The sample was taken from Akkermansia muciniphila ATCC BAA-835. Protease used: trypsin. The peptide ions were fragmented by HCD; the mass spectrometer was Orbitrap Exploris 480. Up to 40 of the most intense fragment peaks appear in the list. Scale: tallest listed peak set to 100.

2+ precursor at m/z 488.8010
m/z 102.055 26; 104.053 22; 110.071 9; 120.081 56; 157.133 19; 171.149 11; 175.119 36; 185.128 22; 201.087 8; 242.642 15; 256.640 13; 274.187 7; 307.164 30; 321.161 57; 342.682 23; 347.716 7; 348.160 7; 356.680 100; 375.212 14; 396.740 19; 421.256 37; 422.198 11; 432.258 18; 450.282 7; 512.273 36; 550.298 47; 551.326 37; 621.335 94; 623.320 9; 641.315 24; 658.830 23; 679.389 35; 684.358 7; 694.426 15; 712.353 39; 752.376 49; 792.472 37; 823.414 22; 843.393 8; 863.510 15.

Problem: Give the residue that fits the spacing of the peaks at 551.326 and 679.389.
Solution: The observed gap, 128.063, agrees with the residue mass of glutamine (Q), 128.059.

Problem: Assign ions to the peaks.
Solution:
175.12	y1 +R
450.28	y3 +FK
551.33	y4 +T
679.39	y5 +Q
792.47	y6 +L
396.74	y6++
863.51	y7 +A
432.26	y7++
185.13	b2 +LA
157.13	a2
120.08	immonium F

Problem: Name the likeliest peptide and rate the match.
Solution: LALQTFKR, probability 99%
Another precursor seems to contribute: FARHEAMAEFVR [z=3] - y2 274.19, b3 375.21, y3 421.26, b4 512.27, y4 550.30, y5 621.34, b5 641.32, b6 712.35, y6 752.38, y7 823.41, b7 843.39